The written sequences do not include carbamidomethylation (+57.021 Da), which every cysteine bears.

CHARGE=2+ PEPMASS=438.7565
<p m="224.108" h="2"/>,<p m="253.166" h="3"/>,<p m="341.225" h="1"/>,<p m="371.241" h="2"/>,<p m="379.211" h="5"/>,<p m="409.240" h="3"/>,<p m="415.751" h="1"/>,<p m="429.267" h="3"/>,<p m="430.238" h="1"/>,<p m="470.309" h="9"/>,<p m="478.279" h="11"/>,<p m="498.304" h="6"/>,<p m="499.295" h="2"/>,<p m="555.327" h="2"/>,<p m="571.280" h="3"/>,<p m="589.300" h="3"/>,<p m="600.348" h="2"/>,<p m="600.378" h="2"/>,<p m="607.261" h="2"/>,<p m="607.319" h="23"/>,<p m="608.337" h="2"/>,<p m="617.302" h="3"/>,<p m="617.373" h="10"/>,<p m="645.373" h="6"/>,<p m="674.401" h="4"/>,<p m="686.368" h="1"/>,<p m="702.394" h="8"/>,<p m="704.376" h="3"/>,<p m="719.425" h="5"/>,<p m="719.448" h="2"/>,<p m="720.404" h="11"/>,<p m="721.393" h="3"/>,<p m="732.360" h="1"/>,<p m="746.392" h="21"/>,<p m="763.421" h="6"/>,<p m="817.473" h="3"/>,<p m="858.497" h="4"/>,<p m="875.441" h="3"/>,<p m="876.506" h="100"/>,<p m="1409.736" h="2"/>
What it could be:
- LREVFGR 0.99
Modified residues: none | Chemical formula: C39H65N13O10 | Calculated mass: 875.4977 Da | Cleavages seen: 6 of 6 | Residues the ladder does not order: none
Fragment ions:
876.506 → precursor
607.319 → y5
746.392 → y6-NH3
478.279 → y4
617.373 → a5
470.309 → a4
702.394 → b6
498.304 → b4
645.373 → b5
763.421 → y6
379.211 → y3
674.401 → a6
253.166 → b2-NH3
371.241 → a3
430.238 → precursor-NH3++

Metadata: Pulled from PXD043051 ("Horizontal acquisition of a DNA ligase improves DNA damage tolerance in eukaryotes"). The sample comes from Adineta vaga. The protease here was trypsin. MS/MS acquired on timsTOF Pro.